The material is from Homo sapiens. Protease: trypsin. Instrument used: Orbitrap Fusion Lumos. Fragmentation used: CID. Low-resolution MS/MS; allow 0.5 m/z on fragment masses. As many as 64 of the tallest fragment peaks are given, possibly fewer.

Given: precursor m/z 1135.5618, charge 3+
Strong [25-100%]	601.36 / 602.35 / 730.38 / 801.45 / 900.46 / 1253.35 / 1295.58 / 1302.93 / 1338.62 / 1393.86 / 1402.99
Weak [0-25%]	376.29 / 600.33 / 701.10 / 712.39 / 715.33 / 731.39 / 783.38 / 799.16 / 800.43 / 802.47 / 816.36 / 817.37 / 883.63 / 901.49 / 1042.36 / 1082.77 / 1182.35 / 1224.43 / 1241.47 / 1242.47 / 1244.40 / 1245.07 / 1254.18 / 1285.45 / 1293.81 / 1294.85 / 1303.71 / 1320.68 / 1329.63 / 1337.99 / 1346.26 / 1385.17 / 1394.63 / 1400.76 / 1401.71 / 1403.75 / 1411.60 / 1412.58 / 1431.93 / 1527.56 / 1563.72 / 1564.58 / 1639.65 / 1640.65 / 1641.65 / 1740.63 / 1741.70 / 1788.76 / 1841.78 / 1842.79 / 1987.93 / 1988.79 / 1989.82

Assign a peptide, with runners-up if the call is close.
TAQQNGDTPEAQGLDITTYGESNLVAEPQK[TMT6plex] (prob. 0.99)

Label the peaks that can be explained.
y1: 376.29
y3: 601.36
y4: 730.38
y5: 801.45
y6: 900.46
y11: 1400.76
y11^2: 701.10
y12: 1563.72
y18^2: 1082.77
y20^2: 1182.35
y22^2: 1295.58
y25^2: 1431.93
b6: 600.33
b7: 715.33
b8: 816.36
b10: 1042.36
b12: 1241.47
b14: 1411.60
b16: 1639.65
b17: 1740.63
b18: 1841.78
b24^2: 1253.35
b25^2: 1302.93
b26^2: 1338.62
y4-H2O: 712.39
y5-H2O: 783.38
b12-NH3: 1224.43
b19-NH3: 1987.93
b25-H2O^2: 1293.81
b27-H2O^2: 1393.86
b27^2 or y24^2: 1402.99
y3 M+1: 602.35
y4 M+1: 731.39
y5 M+1: 802.47
b8 M+1: 817.37
y6 M+1: 901.49
b12 M+1: 1242.47
y11 M+1: 1401.71
b14 M+1: 1412.58
y12 M+1: 1564.58
b16 M+1: 1640.65
b17 M+1: 1741.70
b18 M+1: 1842.79
b19-NH3 M+1: 1988.79

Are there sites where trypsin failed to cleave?
No.

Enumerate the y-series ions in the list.
y1, y3, y4, y5, y6, y11, y12, y18, y20, y22 and y25.

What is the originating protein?
Condensin complex subunit 2 (NCAPH, Q15003), residues 598 to 627.

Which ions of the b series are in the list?
b6, b7, b8, b10, b12, b14, b16, b17, b18, b24, b25 and b26.